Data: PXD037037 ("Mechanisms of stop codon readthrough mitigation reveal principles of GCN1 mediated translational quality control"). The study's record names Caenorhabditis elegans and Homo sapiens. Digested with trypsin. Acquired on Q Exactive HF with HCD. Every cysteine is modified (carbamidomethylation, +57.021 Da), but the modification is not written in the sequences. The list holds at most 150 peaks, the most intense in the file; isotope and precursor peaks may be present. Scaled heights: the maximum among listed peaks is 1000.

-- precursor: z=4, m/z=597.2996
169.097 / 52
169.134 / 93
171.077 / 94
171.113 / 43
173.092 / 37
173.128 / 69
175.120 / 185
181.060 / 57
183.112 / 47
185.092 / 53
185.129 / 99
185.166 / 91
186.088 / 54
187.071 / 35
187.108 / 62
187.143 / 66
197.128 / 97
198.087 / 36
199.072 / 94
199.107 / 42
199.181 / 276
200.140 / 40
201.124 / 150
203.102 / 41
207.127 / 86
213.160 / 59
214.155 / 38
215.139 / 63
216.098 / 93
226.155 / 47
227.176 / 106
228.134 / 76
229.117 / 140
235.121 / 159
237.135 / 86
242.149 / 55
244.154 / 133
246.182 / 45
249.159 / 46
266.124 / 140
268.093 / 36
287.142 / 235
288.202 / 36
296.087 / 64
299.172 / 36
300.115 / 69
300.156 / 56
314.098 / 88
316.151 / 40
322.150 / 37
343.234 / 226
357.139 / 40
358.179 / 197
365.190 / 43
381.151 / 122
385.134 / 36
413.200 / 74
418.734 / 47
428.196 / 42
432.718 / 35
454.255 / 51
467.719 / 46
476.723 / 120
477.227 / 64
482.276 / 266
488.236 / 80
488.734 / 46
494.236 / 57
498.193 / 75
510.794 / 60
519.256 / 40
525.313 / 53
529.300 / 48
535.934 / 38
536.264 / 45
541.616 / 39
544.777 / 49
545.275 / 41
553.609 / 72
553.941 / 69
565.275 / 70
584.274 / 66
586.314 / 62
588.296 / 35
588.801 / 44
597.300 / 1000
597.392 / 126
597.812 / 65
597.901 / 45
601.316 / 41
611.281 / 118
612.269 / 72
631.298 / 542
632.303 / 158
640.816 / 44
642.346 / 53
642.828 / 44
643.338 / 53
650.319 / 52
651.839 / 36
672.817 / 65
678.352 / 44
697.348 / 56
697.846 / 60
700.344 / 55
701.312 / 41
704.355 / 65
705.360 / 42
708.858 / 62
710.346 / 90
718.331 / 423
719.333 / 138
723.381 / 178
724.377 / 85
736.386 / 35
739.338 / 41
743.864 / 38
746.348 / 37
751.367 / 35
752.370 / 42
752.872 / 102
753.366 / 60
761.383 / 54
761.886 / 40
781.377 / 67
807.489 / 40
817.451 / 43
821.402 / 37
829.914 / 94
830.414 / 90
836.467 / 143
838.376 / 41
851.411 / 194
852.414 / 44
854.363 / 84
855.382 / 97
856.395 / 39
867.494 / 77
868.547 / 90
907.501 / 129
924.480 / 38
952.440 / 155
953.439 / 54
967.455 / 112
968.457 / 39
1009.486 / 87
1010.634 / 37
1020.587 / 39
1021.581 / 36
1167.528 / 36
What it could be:
1. QSDANLVHQLLTNPHSPAQCR	99%
Mods: only the fixed ones; Calculated mass: 2385.1608 Da; Mass error: +3.6 ppm; Backbone bonds with an ion: 11 of 20; Protein match: Neprilysin (nep-22, Q22763); Location: 741-761; Organism: Caenorhabditis elegans; Neutral mass: 2385.169 Da
Interpreted peaks: 175.120 -> y1 | 198.087 -> b2-H2O | 199.072 -> b2-NH3 | 216.098 -> b2 | 299.172 -> int ANL | 314.098 -> b3-NH3 | 316.151 -> y5 2+ | 322.150 -> int PHS | 365.190 -> int VHQ | 385.134 -> b4-NH3 | 428.196 -> y7 2+ | 467.719 -> y8-H2O 2+ | 476.723 -> y8 2+ | 477.227 -> y8 2+ iso1 | 488.236 -> b9-H2O 2+ | 488.734 -> b9-H2O 2+ iso1 | 498.193 -> b5-H2O | 544.777 -> b10-H2O 2+ | 545.275 -> b10-H2O 2+ iso1 | 553.609 -> y14 3+ | 553.941 -> y14 3+ iso1 | 584.274 -> y10 2+ | 597.300 -> parent 4+ | 601.316 -> b11-H2O 2+ | 611.281 -> b6-H2O | 612.269 -> b6-NH3 | 631.298 -> y5 | 632.303 -> y5 iso1 | 640.816 -> y11 2+ | 651.839 -> b12-H2O 2+ | 697.348 -> y12 2+ | 697.846 -> y12 2+ iso1 | 701.312 -> y6-NH3 | 708.858 -> b13-H2O 2+ | 710.346 -> b7-H2O | 718.331 -> y6 | 719.333 -> y6 iso1 | 752.370 -> y13-H2O 2+ | 752.872 -> y13-NH3 2+ | 761.383 -> y13 2+ | 761.886 -> y13 2+ iso1 | 821.402 -> y14-NH3 2+ | 829.914 -> y14 2+ | 830.414 -> y14 2+ iso1 | 855.382 -> y7 | 952.440 -> y8 | 953.439 -> y8 iso1 | 1167.528 -> y10